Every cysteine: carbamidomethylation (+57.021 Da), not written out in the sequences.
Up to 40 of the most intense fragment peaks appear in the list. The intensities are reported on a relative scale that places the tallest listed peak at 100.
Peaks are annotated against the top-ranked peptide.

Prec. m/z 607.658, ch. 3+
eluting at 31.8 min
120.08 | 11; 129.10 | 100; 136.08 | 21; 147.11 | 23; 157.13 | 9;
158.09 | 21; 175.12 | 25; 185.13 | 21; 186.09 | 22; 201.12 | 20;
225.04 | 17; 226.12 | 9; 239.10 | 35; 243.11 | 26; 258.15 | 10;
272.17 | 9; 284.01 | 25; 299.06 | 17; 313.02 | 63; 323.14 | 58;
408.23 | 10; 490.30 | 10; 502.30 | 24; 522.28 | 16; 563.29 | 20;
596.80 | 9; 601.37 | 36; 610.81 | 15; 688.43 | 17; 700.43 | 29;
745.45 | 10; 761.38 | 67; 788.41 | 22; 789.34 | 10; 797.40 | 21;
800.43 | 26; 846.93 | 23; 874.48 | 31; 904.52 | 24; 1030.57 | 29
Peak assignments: imm(F) 120.08, y1-18 129.10, y1 147.11, b3-17^2 186.09, y2-17 258.15, y4 502.30, y5 601.37, b11^2 610.81, y6 700.43, y14-18^2 788.41, y14^2 797.40, y15^2 846.93, y8 904.52
Assignment: KVCAQSN[+0.9840]KGFVVINQK (0.55); alternatively KVCAQ[+0.9840]SNKGFVVINQK (0.35)
Observed mass: 1819.952 Da

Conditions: Organism: Homo sapiens. Fragmentation type: HCD.